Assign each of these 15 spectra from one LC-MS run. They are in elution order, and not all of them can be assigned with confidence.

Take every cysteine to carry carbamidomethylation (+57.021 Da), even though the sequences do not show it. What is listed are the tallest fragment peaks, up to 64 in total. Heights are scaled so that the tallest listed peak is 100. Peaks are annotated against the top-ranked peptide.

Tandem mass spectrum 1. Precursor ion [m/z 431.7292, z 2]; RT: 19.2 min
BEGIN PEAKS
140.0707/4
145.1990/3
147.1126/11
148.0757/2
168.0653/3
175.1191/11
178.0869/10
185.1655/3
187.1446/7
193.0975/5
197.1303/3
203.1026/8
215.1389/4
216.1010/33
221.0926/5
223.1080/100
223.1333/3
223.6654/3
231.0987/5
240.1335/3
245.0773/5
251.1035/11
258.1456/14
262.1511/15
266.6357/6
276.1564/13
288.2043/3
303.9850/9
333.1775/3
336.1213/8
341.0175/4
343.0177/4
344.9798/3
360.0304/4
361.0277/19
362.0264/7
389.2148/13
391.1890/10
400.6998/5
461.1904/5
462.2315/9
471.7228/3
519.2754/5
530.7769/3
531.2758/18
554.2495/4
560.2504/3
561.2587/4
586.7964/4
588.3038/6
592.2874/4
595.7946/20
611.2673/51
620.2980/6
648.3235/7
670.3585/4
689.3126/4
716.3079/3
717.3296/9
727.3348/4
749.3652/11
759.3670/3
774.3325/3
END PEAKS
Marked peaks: {"258.1456": "y2-H2O", "276.1564": "y2", "147.1126": "y1", "749.3652": "y7", "187.1446": "a2", "648.3235": "y6", "519.2754": "y5", "215.1389": "b2", "197.1303": "b2-H2O", "333.1775": "y3"}
Best candidate: LTESVGEK (confidence 90%)
Explained intensity: 14%
Bond coverage: 6 of 7
From protein: UBX domain-containing protein 6 (UBXN6, Q2KIJ6)
Precursor neutral mass: 861.444 Da

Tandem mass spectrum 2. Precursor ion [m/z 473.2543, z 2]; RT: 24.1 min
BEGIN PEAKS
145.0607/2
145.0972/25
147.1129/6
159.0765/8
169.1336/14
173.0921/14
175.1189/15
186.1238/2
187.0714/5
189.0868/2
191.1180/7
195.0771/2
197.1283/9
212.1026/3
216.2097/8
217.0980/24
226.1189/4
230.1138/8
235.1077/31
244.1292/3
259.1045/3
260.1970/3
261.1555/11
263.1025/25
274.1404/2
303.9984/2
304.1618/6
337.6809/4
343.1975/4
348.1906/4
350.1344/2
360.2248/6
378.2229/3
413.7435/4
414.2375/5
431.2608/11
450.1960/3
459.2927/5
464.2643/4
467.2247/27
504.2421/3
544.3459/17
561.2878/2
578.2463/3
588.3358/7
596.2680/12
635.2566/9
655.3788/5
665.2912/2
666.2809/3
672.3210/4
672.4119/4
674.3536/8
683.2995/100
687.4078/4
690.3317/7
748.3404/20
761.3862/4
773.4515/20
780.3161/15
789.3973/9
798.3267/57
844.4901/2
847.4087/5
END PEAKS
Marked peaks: {"588.3358": "y5", "147.1129": "y1", "459.2927": "y4", "687.4078": "y6", "259.1045": "b3", "260.1970": "y2", "145.0607": "b2"}
Best candidate: SGNVEAQLK (confidence 90%)
Explained intensity: 5%
Bond coverage: 6 of 8
From protein: NAD(P)H oxidoreductase RTN4IP1, mitochondrial (RTN4IP1, Q0VC50)
Precursor neutral mass: 944.494 Da
Likely co-fragmented peptide: TATQLAVNK [z=2] - b2 173.0921, y2 261.1555, b3 274.1404, y3 360.2248, y4 431.2608, y5 544.3459, y7 773.4515, y8 844.4901

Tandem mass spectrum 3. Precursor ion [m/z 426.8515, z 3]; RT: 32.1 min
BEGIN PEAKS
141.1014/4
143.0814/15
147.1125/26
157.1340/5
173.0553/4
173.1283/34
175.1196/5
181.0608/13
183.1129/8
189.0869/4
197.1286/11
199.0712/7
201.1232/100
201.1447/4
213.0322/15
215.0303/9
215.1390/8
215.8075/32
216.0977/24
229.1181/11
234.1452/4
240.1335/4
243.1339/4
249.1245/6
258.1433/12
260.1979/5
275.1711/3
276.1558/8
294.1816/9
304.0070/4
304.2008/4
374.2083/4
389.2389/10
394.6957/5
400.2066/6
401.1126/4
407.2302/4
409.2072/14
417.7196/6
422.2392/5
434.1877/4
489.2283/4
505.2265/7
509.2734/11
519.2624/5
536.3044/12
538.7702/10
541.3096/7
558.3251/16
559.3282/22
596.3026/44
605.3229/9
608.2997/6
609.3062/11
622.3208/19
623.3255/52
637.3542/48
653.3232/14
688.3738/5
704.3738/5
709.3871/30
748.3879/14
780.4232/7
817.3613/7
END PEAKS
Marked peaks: {"147.1125": "y1", "409.2072": "y7^2", "541.3096": "y5", "400.2066": "y7-H2O^2", "688.3738": "y6", "489.2283": "y8^2", "173.0553": "b2", "234.1452": "y2"}
Best candidate: GDECEFLGHSK (confidence 90%)
Explained intensity: 8%
Bond coverage: 7 of 10
From protein: Elongation factor Tu, mitochondrial (TUFM, P49410)
Precursor neutral mass: 1277.533 Da

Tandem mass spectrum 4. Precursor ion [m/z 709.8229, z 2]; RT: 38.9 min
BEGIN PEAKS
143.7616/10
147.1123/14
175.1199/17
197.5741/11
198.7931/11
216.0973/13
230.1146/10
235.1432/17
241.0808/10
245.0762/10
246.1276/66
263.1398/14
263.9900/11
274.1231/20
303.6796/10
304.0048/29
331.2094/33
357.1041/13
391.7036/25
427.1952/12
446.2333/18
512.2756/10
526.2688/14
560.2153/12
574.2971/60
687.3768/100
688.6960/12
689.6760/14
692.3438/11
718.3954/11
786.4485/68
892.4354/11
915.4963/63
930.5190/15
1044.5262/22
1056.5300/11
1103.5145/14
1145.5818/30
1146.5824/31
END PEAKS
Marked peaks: {"687.3768": "y6", "786.4485": "y7", "915.4963": "y8", "574.2971": "y5", "331.2094": "y3", "1044.5262": "y9", "446.2333": "y4", "175.1199": "y1", "357.1041": "b4-H2O", "245.0762": "internal DE"}
Best candidate: GDSDEEVIQDGVR (confidence 99%)
Explained intensity: 46%
Bond coverage: 8 of 12
From protein: Iron-sulfur cluster assembly 1 homolog, mitochondrial (ISCA1, Q3SZG8)
Precursor neutral mass: 1417.631 Da

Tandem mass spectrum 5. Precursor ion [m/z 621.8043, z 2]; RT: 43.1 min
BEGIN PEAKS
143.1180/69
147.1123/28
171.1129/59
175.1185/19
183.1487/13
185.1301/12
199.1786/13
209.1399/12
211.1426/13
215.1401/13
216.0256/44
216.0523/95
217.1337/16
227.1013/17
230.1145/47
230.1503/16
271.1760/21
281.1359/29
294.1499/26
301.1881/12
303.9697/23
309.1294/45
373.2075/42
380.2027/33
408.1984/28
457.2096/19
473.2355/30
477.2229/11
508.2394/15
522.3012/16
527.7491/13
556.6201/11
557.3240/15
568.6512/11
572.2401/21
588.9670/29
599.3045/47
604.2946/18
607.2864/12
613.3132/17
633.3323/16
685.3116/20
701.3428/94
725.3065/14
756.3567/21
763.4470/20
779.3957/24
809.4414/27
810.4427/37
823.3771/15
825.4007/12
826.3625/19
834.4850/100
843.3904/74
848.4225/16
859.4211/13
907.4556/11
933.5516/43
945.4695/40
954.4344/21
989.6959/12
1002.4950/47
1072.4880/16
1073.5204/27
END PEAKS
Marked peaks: {"843.3904": "y7", "143.1180": "a2", "171.1129": "b2", "147.1123": "y1", "294.1499": "y2", "779.3957": "y7-CH4SO", "572.2401": "y4", "954.4344": "y8-NH3", "756.3567": "y6", "685.3116": "y5", "826.3625": "y7-NH3", "457.2096": "y3", "230.1503": "y2-CH4SO", "1072.4880": "y9", "508.2394": "y4-CH4SO", "527.7491": "y9-H2O^2", "477.2229": "y8-H2O^2"}
Best candidate: GITQSALDYM(ox)K (confidence 99%)
Explained intensity: 27%
Bond coverage: 8 of 10
From protein: Ubiquitin protein ligase E3 component n-recognin 4 (UBR4, A0AAA9TU63)
Precursor neutral mass: 1241.594 Da

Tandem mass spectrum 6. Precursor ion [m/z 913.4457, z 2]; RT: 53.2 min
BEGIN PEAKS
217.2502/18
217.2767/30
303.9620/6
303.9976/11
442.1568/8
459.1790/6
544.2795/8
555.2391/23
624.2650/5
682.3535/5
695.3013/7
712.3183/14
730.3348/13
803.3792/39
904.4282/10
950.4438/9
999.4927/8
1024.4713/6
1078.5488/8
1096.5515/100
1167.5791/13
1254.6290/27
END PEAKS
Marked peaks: {"1096.5515": "y10", "803.3792": "y7", "1254.6290": "y12", "555.2391": "b5-NH3", "712.3183": "b7-H2O", "730.3348": "b7", "1167.5791": "y11", "904.4282": "precursor-H2O^2", "1078.5488": "y10-H2O", "999.4927": "y9", "442.1568": "b4-NH3", "459.1790": "b4"}
Best candidate: QSENISAPPVPSEDIDK (confidence 90%)
Explained intensity: 72%
Bond coverage: 6 of 16
From protein: Dmx like 2 (DMXL2, F1MWB8)
Precursor neutral mass: 1824.877 Da

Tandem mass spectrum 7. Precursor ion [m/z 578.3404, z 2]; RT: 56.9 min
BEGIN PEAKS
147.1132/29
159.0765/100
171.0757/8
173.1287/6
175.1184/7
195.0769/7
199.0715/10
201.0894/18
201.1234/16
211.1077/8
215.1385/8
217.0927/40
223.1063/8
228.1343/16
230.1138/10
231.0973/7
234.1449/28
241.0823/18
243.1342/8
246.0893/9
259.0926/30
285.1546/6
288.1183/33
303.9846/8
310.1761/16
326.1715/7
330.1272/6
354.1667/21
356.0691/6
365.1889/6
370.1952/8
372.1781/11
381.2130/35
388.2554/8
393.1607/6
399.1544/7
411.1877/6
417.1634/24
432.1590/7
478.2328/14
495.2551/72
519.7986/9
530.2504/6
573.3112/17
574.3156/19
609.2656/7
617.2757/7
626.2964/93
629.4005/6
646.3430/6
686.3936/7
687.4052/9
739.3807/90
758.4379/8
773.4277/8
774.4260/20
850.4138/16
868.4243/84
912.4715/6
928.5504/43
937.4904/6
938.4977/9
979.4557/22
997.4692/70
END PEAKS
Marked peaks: {"928.5504": "y8", "381.2130": "b4-NH3", "147.1132": "y1", "228.1343": "b2", "519.7986": "y9-H2O^2", "388.2554": "y3", "211.1077": "b2-NH3", "758.4379": "y6", "285.1546": "b3", "629.4005": "y5"}
Best candidate: VQGLELQQIK (confidence 90%)
Explained intensity: 13%
Bond coverage: 6 of 9
From protein: PX domain-containing protein kinase-like protein (PXK, A0AAA9ST10)
Precursor neutral mass: 1154.666 Da

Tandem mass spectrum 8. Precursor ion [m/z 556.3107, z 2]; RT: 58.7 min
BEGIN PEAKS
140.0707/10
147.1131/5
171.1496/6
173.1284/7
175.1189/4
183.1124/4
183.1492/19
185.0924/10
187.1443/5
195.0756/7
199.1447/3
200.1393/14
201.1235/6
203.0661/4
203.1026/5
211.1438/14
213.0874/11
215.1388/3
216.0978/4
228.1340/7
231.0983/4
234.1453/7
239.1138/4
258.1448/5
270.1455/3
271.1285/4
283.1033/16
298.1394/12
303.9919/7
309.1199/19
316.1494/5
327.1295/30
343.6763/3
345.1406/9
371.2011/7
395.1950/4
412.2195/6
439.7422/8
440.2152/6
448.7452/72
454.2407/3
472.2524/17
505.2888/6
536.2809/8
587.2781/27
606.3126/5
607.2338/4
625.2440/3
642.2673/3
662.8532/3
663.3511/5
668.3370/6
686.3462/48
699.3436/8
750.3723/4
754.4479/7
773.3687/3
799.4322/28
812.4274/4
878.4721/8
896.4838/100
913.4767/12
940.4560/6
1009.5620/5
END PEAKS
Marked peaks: {"913.4767": "y7", "536.2809": "y4", "699.3436": "y5", "171.1496": "a2", "175.1189": "y1", "812.4274": "y6", "199.1447": "b2"}
Best candidate: VVTLYPYTR (confidence 90%)
Explained intensity: 6%
Bond coverage: 5 of 8
From protein: ABI gene family member 3 (ABI3, A4FUD5)
Precursor neutral mass: 1110.607 Da

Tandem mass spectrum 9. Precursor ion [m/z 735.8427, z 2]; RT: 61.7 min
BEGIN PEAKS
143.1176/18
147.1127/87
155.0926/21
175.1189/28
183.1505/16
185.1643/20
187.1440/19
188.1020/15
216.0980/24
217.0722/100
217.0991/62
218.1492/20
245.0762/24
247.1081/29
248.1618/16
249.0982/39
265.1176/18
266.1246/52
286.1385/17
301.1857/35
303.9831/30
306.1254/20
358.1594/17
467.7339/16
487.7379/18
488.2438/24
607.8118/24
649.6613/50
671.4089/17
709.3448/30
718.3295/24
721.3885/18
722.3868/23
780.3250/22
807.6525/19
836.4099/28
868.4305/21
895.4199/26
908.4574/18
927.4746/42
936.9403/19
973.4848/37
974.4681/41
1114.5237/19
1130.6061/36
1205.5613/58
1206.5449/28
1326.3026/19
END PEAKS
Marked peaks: {"147.1127": "y1", "1205.5613": "y10", "266.1246": "b2", "249.0982": "b2-NH3", "709.3448": "y7", "895.4199": "y8", "218.1492": "y2"}
Best candidate: HQYFWGYAEAAK (confidence 90%)
Explained intensity: 22%
Bond coverage: 5 of 11
From protein: Microsomal glutathione S-transferase 2 (MGST2, Q2KJG4)
Precursor neutral mass: 1469.671 Da

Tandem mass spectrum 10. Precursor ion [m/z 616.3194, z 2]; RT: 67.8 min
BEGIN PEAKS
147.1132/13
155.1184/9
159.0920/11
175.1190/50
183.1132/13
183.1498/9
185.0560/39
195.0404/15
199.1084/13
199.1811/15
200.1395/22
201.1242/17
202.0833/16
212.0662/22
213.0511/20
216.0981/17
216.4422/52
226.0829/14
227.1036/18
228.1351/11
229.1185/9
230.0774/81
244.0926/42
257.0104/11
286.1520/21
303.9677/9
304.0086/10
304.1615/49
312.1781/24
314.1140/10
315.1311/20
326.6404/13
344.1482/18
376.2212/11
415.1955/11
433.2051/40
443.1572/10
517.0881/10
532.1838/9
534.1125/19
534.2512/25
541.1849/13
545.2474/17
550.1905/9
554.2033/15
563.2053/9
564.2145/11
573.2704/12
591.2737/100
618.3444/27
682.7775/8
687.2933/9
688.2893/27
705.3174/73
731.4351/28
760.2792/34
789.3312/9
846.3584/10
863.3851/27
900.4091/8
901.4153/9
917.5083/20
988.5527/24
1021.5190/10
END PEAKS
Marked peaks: {"244.0926": "b2", "731.4351": "y7", "618.3444": "y6", "988.5527": "y9", "917.5083": "y8", "315.1311": "b3", "216.0981": "a2", "226.0829": "b2-H2O", "147.1132": "y1", "159.0920": "immonium W", "376.2212": "y4"}
Best candidate: NEAWILETAGK (confidence 99%)
Explained intensity: 17%
Bond coverage: 6 of 10
From protein: Secernin-3 (SCRN3, Q17QS0)
Precursor neutral mass: 1230.624 Da

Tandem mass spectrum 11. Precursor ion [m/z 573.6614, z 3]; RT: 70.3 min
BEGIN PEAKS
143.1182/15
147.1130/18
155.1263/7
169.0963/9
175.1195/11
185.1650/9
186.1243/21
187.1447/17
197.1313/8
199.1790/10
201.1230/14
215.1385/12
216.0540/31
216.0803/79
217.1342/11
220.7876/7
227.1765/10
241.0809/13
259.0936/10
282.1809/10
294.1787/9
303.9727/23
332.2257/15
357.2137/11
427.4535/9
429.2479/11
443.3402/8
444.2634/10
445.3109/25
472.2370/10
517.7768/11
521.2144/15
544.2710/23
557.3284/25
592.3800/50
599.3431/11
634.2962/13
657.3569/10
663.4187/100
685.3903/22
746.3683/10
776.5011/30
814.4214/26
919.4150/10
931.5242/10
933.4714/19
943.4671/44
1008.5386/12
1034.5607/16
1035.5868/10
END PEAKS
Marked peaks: {"663.4187": "b6", "943.4671": "y8", "776.5011": "b7", "814.4214": "y7", "175.1195": "y1", "472.2370": "y8^2", "282.1809": "internal LPA"}
Best candidate: RPLPAKIEDAEAPRR (confidence 80%) or anything else (confidence 20%)
Precursor neutral mass: 1717.962 Da

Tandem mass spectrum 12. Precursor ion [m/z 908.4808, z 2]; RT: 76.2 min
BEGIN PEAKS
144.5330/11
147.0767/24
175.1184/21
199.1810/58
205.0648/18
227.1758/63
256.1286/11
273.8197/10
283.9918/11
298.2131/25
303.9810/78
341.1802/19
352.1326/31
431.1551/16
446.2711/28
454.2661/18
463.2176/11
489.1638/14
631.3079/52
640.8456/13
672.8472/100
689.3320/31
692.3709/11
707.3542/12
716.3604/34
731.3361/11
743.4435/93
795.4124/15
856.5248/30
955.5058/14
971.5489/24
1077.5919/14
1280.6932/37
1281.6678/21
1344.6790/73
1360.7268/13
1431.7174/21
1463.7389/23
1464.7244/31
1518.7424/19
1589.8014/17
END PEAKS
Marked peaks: {"672.8472": "y12^2", "743.4435": "y7", "1344.6790": "y12", "227.1758": "b2", "199.1810": "a2", "716.3604": "y13^2", "856.5248": "y8", "446.2711": "y4", "298.2131": "b3", "971.5489": "y9", "175.1184": "y1", "1431.7174": "y13", "1518.7424": "y14", "454.2661": "b5-H2O", "1589.8014": "y15", "489.1638": "internal PEM(ox)D", "640.8456": "y12-CH4SO^2", "707.3542": "y13-H2O^2"}
Best candidate: IIASSPEM(ox)DLPTVSALR (confidence 99%)
Explained intensity: 56%
Bond coverage: 9 of 16
From protein: Pyrroline-5-carboxylate reductase 2 (PYCR2, Q17QJ7)
Precursor neutral mass: 1814.947 Da

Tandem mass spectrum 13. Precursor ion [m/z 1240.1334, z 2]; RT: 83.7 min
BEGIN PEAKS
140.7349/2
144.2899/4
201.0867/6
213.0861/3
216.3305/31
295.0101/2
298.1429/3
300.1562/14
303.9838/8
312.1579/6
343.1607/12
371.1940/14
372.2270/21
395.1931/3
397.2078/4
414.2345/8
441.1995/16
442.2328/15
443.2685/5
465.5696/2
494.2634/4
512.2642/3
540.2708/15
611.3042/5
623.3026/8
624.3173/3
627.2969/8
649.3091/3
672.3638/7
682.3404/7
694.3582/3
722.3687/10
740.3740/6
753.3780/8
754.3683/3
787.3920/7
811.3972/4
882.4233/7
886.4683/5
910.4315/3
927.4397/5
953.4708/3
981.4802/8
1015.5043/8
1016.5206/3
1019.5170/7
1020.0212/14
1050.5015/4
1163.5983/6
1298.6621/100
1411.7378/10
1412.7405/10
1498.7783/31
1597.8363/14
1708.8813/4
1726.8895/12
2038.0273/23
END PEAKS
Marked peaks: {"1298.6621": "y13", "1498.7783": "y15", "2038.0273": "y20", "372.2270": "y4", "441.1995": "internal PDVE", "540.2708": "internal PDVEV", "442.2328": "b5", "1597.8363": "y16", "1020.0212": "y20^2 M+1", "371.1940": "b4", "300.1562": "b3", "1726.8895": "y17", "1412.7405": "y14 M+1", "1411.7378": "y14", "414.2345": "a5", "1015.5043": "y10", "753.3780": "b8", "981.4802": "b10", "627.2969": "internal PDVEVS", "672.3638": "y7", "787.3920": "y8", "882.4233": "b9", "1019.5170": "y20^2", "201.0867": "b2", "1163.5983": "b12-H2O", "312.1579": "internal PDV", "443.2685": "y5", "886.4683": "y9", "1050.5015": "b11-H2O", "1708.8813": "y17-H2O", "213.0861": "internal PD"}
Best candidate: AEVAAPDVEVSLPSVEVDTQAPGAK (confidence 99%)
Explained intensity: 74%
Bond coverage: 15 of 24
From protein: AHNAK nucleoprotein 2 (AHNAK2, A0A3Q1MK97)
Precursor neutral mass: 2478.252 Da

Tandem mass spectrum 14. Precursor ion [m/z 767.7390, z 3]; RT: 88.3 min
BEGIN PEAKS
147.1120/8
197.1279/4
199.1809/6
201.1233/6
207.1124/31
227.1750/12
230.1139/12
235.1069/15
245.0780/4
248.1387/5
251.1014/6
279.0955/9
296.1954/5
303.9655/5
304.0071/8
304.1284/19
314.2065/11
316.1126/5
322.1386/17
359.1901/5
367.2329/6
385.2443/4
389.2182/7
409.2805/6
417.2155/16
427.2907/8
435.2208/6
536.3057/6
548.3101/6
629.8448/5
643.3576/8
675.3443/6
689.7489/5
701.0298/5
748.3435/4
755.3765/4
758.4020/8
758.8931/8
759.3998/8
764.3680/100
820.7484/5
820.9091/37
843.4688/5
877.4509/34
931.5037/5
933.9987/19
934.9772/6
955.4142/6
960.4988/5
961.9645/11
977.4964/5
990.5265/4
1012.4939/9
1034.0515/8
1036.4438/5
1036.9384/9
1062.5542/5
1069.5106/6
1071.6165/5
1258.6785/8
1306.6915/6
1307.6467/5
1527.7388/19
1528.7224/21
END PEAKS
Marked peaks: {"764.3680": "y14^2", "820.9091": "y15^2", "877.4509": "y16^2", "207.1124": "a2", "933.9987": "y17^2", "1527.7388": "y14", "304.1284": "b3-H2O", "322.1386": "b3", "417.2155": "b4-H2O", "235.1069": "b2", "227.1750": "internal LI", "314.2065": "internal SLI", "147.1120": "y1", "1034.0515": "y19^2", "427.2907": "internal SLIL", "643.3576": "y6", "548.3101": "b5", "251.1014": "internal YS", "199.1809": "internal LI-CO", "435.2208": "b4", "201.1233": "internal SL", "359.1901": "y3", "296.1954": "internal SLI-H2O", "1071.6165": "b10", "843.4688": "y8", "990.5265": "y18^2", "755.3765": "y14-H2O^2"}
Best candidate: AYSLILLPAEEEETVGARPDK (confidence 99%)
Explained intensity: 63%
Bond coverage: 11 of 20
From protein: Capping protein regulator and myosin 1 linker 2 (CARMIL2, A0ABI0NVM9)
Precursor neutral mass: 2300.195 Da

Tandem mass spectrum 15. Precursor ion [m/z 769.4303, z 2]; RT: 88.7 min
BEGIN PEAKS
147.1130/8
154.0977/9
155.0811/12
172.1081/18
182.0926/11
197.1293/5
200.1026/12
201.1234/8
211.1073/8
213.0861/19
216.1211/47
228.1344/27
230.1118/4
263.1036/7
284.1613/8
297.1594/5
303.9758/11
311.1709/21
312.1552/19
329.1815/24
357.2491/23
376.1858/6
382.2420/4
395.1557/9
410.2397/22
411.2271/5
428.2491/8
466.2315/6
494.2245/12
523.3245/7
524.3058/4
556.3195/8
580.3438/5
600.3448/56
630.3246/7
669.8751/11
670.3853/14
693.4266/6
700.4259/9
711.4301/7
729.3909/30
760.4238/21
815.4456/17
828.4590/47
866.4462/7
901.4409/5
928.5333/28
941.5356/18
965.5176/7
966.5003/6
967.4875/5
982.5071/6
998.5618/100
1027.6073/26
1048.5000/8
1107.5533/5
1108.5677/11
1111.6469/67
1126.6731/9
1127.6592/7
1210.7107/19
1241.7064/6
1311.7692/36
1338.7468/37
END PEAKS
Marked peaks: {"1338.7468": "y12", "928.5333": "y8", "1027.6073": "y9", "357.2491": "y3", "760.4238": "precursor-H2O^2", "312.1552": "internal PDV", "172.1081": "a2", "815.4456": "y7", "200.1026": "b2", "494.2245": "b5-NH3", "669.8751": "y12^2", "182.0926": "b2-H2O", "395.1557": "b4-NH3", "1126.6731": "y10", "700.4259": "y6", "147.1130": "y1", "1241.7064": "y11", "297.1594": "b3", "411.2271": "internal PDVV", "524.3058": "internal PDVVL"}
Best candidate: QAPDVVLDTLEPLK (confidence 99%)
Explained intensity: 28%
Bond coverage: 9 of 13
From protein: SLIT-ROBO Rho GTPase-activating protein 3 (SRGAP3, F1MJI3)
Precursor neutral mass: 1536.846 Da
Likely co-fragmented peptide: VQTVLGLVEPGTLGR [z=2] - b2 228.1344, b3 329.1815, b4 428.2491, y6 600.3448, y7 729.3909, y8 828.4590, y9 941.5356, y10 998.5618, y11 1111.6469, y12 1210.7107, y13 1311.7692

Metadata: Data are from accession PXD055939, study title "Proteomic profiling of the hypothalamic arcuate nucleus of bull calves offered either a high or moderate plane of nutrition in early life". The sample was obtained from Bos taurus. Sample details: material: hypothalamic arcuate nucleus. Proteins were digested with trypsin. Acquisition: HCD on Q Exactive HF.